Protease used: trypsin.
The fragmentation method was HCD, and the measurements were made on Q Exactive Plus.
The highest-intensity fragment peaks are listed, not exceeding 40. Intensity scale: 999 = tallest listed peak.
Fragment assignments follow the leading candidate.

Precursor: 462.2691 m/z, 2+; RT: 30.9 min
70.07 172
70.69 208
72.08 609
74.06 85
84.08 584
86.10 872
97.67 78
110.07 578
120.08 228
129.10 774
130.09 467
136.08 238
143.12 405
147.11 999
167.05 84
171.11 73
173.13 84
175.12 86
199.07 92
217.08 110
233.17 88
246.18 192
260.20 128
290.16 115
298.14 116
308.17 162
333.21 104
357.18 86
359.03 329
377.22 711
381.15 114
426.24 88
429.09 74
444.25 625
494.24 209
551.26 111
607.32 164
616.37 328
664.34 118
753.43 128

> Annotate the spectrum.
147.11 = y1 +K; 260.20 = y2 +L; 616.37 = y6; 753.43 = y7 +H; 377.22 = y7 2+; 171.11 = b2 +AV; 308.17 = b3 +H; 551.26 = b6 +GGE; 664.34 = b7 +L; 129.10 = y1-H2O; 130.09 = y1-NH3; 290.16 = b3-H2O; 143.12 = a2; 357.18 = internal-GGEL; 381.15 = internal-HGGE; 72.08 = immonium V; 84.08 = immonium K-NH3; 86.10 = immonium L/I; 110.07 = immonium H

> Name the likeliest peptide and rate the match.
AVHGGELLK
P(correct): 98%

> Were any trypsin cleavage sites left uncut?
Missed cleavages: none.

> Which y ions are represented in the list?
y1, y2, y6 and y7.

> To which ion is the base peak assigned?
That's y1 at m/z 147.11, in other words the last residue (K), charge 1+.